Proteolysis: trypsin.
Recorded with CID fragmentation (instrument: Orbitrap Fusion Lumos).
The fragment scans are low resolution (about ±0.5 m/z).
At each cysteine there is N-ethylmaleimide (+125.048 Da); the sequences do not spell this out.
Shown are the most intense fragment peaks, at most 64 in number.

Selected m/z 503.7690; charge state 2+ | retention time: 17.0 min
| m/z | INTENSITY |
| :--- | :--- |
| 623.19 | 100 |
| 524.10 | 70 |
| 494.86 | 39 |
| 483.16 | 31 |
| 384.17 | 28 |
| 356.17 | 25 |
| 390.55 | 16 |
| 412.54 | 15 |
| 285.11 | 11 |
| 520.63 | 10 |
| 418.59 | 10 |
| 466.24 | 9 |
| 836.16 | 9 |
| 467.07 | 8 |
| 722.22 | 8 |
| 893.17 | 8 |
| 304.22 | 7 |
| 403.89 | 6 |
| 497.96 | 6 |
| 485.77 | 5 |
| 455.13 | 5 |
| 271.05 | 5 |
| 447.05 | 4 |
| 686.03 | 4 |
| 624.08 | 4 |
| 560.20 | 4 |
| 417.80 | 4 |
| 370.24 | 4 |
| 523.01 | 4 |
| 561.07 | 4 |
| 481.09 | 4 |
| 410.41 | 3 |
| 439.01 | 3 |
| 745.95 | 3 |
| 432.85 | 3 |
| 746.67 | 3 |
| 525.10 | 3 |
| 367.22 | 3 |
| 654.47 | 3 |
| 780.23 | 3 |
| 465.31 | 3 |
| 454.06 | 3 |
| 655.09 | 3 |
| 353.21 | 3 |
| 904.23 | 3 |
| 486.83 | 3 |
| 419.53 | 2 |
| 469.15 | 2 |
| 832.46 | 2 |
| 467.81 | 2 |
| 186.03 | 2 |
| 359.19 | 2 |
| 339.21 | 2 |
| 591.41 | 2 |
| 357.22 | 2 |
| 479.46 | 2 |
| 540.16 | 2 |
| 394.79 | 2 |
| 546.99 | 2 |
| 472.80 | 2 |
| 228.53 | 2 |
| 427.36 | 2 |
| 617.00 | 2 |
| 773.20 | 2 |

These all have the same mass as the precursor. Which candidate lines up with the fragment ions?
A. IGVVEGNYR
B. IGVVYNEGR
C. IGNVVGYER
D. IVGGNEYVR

C
b and y ions matched to peaks: 6 for A, 5 for B, 14 for C and 3 for D.

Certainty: 99%
Peak identities:
304.22,y2
524.10,y4
623.19,y5
722.22,y6
836.16,y7
418.59,y7^2
285.11,b3
384.17,b4
483.16,b5
540.16,b6
832.46,b8
367.22,b4-NH3
466.24,b5-NH3
356.17,a4
494.86,precursor-H2O^2
525.10,y4 M+1
624.08,y5 M+1